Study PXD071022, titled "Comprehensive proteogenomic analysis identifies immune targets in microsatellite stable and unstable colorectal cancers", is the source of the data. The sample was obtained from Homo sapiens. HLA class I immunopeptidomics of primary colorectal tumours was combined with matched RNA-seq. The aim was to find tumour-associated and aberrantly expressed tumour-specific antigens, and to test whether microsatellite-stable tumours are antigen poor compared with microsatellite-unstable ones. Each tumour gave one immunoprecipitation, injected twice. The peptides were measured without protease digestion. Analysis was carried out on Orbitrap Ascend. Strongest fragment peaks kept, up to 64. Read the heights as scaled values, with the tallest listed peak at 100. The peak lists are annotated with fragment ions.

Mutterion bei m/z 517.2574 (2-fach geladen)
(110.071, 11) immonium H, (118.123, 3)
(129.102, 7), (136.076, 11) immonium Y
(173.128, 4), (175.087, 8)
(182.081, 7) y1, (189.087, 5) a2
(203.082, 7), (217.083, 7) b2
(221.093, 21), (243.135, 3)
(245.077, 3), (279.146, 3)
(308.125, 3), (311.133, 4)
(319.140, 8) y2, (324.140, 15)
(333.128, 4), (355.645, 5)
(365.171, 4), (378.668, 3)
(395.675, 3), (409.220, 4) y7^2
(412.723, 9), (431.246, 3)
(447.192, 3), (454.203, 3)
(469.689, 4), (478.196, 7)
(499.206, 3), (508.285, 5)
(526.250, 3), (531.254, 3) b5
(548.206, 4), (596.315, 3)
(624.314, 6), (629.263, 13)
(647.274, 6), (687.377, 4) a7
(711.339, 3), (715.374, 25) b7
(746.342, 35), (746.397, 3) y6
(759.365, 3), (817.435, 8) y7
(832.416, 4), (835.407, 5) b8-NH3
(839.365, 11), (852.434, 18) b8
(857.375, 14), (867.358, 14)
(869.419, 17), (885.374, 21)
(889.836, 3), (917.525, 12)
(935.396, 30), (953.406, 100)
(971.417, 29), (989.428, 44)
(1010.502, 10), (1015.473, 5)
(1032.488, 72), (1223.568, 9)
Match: SEASRLAHY
Posterior probability: 99%
Molecular formula: C44H68N14O15
Error: +1.3 ppm
Cleavages seen: 5 of 8
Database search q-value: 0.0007